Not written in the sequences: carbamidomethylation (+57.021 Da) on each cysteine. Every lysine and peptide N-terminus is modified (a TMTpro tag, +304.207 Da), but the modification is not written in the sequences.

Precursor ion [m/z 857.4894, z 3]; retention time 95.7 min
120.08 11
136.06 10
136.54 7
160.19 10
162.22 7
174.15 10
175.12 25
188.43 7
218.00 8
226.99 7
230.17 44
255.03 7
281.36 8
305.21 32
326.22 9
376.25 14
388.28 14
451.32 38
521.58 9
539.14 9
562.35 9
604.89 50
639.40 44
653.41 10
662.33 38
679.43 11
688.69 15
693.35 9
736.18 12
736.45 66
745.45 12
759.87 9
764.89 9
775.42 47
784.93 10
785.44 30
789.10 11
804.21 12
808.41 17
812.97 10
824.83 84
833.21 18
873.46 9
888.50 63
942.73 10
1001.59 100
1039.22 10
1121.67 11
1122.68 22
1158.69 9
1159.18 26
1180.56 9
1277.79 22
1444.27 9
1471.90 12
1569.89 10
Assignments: 305.21 intact tag, 376.25 b1, 451.32 y1, 562.35 y2-H2O, 604.89 y5^2, 639.40 y6-H3PO4^2, 662.33 b5, 679.43 y3, 736.45 y8-H3PO4^2, 775.42 b6, 785.44 y8^2, 824.83 precursor-H3PO4^3, 888.50 b7, 1001.59 b8, 1277.79 y6-H3PO4, 1471.90 y8-H3PO4, 1569.89 y8
Interpretation: AGGGDLLLPPS[Phospho]PKVEK (0.99)
Elemental formula: C95[13C]21H196N21[15N]6O34P
Mass error: -9.3 ppm
Intensity explained: 59%
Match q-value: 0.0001
From protein: Brefeldin A-inhibited guanine nucleotide-exchange protein 3 (ARFGEF3, Q5TH69)
Location: 1981-1996
Organism: Homo sapiens
Stretches of unproven order: G2-D5, P9-S11, P12-K13, V14-E15

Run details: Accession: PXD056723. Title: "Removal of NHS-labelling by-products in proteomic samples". Species in the dataset: Homo sapiens and Bos taurus. Sample conditions: strain: Expi293; material: cell line tryptic peptides; treatment: pooled quench conditions; extract: phosphopeptide enriched (Zr IMAC); pooled channels: Tris, hydroxylamine, methylamine quench. The peptides result from digestion with trypsin. Spectra were acquired by HCD fragmentation; the instrument was Orbitrap Ascend.